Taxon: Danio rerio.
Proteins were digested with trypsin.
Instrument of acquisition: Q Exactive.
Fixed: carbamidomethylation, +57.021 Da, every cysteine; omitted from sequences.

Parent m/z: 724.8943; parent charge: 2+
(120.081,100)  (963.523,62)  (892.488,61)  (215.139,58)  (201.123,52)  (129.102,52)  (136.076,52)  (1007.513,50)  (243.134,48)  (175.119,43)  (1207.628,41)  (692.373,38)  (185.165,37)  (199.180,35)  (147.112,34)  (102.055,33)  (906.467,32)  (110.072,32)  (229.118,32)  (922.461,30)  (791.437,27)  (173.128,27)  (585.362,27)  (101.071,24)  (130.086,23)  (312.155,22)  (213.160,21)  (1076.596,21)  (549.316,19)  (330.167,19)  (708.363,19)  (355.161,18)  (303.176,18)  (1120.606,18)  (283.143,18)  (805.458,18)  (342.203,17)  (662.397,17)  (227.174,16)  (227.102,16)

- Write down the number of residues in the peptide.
  A total of 13 residues.

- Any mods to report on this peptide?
  The answer is no.

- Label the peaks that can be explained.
  101.071 (Q immonium) | 102.055 (E immonium) | 120.081 (F immonium) | 175.119 (y_1+) | 201.123 (a_2+) | 229.118 (b_2+) | 303.176 (y_2+) | 355.161 (b_4-H2O+) | 692.373 (y_5+) | 805.458 (y_6+) | 892.488 (y_7+) | 963.523 (y_8+) | 1076.596 (y_9+)

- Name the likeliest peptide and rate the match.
  - LDGSLASLFLEQR - 0.99
Probably co-isolated: LESLTDEINFLR (2+, m/z 725.38): 243.134 (b_2+) | 330.167 (b_3+) | 549.316 (y_4+) | 662.397 (y_5+) | 791.437 (y_6+) | 906.467 (y_7+) | 1007.513 (y_8+) | 1120.606 (y_9+) | 1207.628 (y_10+)